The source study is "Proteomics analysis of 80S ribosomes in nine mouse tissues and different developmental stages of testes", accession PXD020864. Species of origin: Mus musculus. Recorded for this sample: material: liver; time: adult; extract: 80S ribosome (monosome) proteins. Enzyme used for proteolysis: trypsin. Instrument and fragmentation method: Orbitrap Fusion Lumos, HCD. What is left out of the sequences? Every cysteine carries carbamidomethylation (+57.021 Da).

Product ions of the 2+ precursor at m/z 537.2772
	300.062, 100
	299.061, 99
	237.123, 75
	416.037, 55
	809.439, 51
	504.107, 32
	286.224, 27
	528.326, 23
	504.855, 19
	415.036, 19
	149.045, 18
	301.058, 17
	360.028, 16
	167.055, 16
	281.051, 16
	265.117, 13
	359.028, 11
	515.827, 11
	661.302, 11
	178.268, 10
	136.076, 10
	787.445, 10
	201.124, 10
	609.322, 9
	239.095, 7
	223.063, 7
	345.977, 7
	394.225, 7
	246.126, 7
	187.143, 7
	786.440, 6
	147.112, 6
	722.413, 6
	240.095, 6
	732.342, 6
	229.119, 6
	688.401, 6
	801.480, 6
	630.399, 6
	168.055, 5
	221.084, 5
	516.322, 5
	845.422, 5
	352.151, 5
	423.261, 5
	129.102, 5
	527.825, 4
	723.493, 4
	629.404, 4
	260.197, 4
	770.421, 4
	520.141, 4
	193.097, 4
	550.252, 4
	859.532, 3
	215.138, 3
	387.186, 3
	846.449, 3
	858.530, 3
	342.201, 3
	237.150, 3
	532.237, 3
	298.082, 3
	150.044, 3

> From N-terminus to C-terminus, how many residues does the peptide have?
Its length is 9 residues.

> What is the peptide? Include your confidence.
TYSLADYLK (high, 99%)

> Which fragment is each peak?
129.10 = y1-18; 136.08 = immonium Y; 147.11 = y1; 237.12 = a2; 260.20 = y2; 265.12 = b2; 352.15 = b3; 387.19 = int. SLAD; 423.26 = y3; 609.32 = y5; 722.41 = y6; 809.44 = y7

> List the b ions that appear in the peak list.
b2 and b3.

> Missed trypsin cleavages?
It has none.